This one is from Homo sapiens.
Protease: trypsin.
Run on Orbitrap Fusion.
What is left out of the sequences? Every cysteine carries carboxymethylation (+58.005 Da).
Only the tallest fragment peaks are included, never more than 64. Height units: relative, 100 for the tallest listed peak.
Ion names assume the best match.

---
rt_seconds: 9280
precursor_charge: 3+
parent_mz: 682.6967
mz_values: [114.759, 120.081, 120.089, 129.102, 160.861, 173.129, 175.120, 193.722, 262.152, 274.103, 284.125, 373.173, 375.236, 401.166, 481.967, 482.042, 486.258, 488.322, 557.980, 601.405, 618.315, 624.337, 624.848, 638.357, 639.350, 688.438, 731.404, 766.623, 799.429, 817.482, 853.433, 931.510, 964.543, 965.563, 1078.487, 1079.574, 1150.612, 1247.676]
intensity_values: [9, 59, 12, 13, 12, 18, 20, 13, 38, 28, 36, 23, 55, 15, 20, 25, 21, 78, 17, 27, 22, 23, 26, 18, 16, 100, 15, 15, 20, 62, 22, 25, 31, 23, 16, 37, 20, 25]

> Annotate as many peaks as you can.
* 688.438 = y(6)
* 488.322 = y(4)
* 817.482 = y(7)
* 120.081 = imm. F
* 375.236 = y(3)
* 262.152 = y(2)
* 1079.574 = y(9)
* 284.125 = internal-PAD
* 964.543 = y(8)
* 274.103 = b(3)
* 601.405 = y(5)
* 1247.676 = y(11)
* 624.337 = y(11)(2+)
* 373.173 = b(4)
* 486.258 = b(5)
* 175.120 = y(1)
* 1150.612 = y(10)
* 799.429 = b(8)

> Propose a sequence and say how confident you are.
TGDVLLAEPADFESLLLSR - 99%

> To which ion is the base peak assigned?
The ion at m/z 688.438 is y(6), corresponding to the last 6 residues (SLLLSR), charge 1+.

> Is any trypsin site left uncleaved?
None were missed.

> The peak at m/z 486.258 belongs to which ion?
m/z 486.258 is labelled b(5), which refers to the first 5 residues (TGDVL), charge 1+.